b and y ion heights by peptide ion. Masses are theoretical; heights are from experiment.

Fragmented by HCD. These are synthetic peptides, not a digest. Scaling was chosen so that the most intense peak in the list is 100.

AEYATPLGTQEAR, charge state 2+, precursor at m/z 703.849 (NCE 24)
175.119 2 y1
201.087 10 b2
246.156 2 y2
364.150 19 b3
375.199 1 y3
435.187 14 b4
436.235 10 y8++
486.759 9 y9++
503.257 2 y4
536.235 24 b5
603.809 7 y11++
604.305 7 y5
661.326 11 y6
746.372 2 b7
774.410 3 y7
871.463 100 y8
972.511 20 y9
1043.548 10 y10
1206.611 3 y11

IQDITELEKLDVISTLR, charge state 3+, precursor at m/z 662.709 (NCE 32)
175.119 6 y1
242.150 30 b2
288.203 2 y2
357.177 26 b3
389.251 4 y3
470.261 2 b4
476.283 21 y4
522.824 7 y9++
587.346 4 y10++
589.367 18 y5
643.888 11 y11++
649.846 2 b11++
688.435 16 y6
700.351 2 b6
708.409 9 y12++
758.933 37 y13++
803.462 30 y7
815.475 21 y14++
872.988 100 y15++
916.546 29 y8
937.017 26 y16++
1044.641 16 y9
1173.684 14 y10
1286.768 7 y11
1415.810 3 y12
1516.858 2 y13

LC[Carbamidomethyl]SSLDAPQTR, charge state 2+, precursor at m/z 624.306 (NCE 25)
175.119 10 y1
274.122 54 b2
276.167 2 y2
361.154 11 b3
404.225 1 y3
448.186 6 b4
501.278 39 y4
561.270 6 b5
567.764 22 y10++
572.315 37 y5
676.297 10 b6
687.342 48 y6
747.334 6 b7
800.426 21 y7
887.458 22 y8
974.490 100 y9
1073.493 1 b10
1134.521 2 y10

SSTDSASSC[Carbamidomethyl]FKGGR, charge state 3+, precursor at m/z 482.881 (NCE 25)
175.071 22 b2
175.119 1 y1
289.162 5 y3
391.146 3 b4
406.198 6 y7++
417.257 2 y4
449.714 22 y8++
485.232 25 y9++
528.748 69 y10++
564.325 2 y5
586.262 73 y11++
636.786 100 y12++
680.302 9 y13++
724.356 2 y6
811.388 4 y7
898.420 5 y8
969.457 1 y9
1056.489 2 y10